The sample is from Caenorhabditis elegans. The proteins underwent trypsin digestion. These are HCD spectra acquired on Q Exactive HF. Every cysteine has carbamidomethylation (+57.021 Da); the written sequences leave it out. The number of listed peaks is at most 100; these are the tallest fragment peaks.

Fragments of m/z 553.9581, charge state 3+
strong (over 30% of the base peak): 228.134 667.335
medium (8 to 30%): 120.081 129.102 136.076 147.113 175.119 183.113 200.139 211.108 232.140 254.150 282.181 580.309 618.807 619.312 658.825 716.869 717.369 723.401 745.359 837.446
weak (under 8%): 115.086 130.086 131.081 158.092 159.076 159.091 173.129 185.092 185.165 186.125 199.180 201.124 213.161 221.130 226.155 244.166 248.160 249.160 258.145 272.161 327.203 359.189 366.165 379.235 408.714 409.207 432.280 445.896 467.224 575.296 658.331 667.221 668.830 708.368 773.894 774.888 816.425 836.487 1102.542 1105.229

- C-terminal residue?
  R, that is, arginine.

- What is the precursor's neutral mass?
  By the relation M = (m/z − 1.00728) × 3, M is 1658.852 Da.

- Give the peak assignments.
  immonium F 120.08
y1-NH3 158.09
immonium W 159.09
y1 175.12
int(PS) 185.09
a2 200.14
b2-NH3 211.11
b2 228.13
y2 232.14
b3 327.20
y9++ 575.30
y10++ 618.81
y10++ M+1 619.31
y11-H2O++ 658.33
y11-NH3++ 658.83
y11++ 667.34
y12++ 716.87
y12++ M+1 717.37
y6 745.36
y13++ 773.89

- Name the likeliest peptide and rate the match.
  LNVPSTFRPTWEGR
Confidence: very strong
Lower-ranked matches: nothing close

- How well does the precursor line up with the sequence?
  Theory gives m/z 553.9582; the error is then -0.3 ppm.

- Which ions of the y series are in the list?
  y1, y2, y6, y9, y10, y11, y12 and y13.

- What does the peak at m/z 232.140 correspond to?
  The annotation at m/z 232.140 is y2, which stands for the last 2 residues (GR), charge 1+.